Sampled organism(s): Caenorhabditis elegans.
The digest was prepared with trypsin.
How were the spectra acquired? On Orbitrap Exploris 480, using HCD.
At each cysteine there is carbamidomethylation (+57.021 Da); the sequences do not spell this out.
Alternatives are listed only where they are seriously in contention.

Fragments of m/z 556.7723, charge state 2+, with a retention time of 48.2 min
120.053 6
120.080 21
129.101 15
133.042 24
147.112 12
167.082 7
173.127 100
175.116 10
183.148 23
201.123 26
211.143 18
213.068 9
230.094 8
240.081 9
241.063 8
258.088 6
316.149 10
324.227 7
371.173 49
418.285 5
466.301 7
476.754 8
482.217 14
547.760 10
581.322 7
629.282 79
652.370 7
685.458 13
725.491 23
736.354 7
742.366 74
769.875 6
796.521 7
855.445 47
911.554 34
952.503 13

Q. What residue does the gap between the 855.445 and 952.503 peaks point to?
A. The spacing comes out at 97.058. That corresponds to proline (P), residue mass 97.053.

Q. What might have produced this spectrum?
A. CPIIFFCR, probability 99%

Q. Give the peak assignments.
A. 120.080 immonium F; 133.042 a(1); 175.116 y(1); 183.148 PI-CO internal; 211.143 PI internal; 230.094 a(2); 240.081 b(2)-H2O; 258.088 b(2); 324.227 PII internal; 371.173 b(3); 476.754 y(7)++; 482.217 y(3); 547.760 precursor-H2O++; 629.282 y(4); 742.366 y(5); 855.445 y(6); 952.503 y(7)

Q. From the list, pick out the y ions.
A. y1, y3, y4, y5, y6 and y7.

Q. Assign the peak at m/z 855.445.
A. m/z 855.445 is assigned as y(6), that is, the last 6 residues (IIFFCR), charge 1+.